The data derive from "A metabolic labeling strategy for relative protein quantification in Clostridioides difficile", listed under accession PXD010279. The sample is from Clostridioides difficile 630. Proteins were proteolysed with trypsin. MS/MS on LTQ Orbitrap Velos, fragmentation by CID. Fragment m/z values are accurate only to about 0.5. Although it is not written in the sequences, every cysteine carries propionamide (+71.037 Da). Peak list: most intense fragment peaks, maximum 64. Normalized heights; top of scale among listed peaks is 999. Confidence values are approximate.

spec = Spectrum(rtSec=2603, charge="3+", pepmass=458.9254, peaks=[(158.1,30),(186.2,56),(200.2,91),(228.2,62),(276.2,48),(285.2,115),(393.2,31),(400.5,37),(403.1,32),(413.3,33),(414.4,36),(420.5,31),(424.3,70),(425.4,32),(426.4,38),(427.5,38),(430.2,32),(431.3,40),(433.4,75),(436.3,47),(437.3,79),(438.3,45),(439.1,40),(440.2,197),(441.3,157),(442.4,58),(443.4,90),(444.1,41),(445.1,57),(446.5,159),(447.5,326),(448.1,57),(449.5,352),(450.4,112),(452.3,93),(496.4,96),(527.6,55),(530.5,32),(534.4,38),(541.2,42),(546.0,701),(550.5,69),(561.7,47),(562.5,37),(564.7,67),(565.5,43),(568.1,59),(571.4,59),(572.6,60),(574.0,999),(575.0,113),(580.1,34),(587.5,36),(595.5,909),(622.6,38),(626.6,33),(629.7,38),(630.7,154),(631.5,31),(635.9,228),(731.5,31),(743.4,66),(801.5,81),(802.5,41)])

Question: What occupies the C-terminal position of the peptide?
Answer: K (lysine).

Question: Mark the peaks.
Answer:
- y(10)^2, 595.5
- y(9)^2, 546.0
- y(7)^2, 440.2
- y(11)^2, 630.7
- b(3), 285.2
- y(8)^2, 496.4
- b(2), 186.2
- y(2), 276.2
- a(2), 158.1

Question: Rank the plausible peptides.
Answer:
1. NAVVLPVYKDEK: 0.98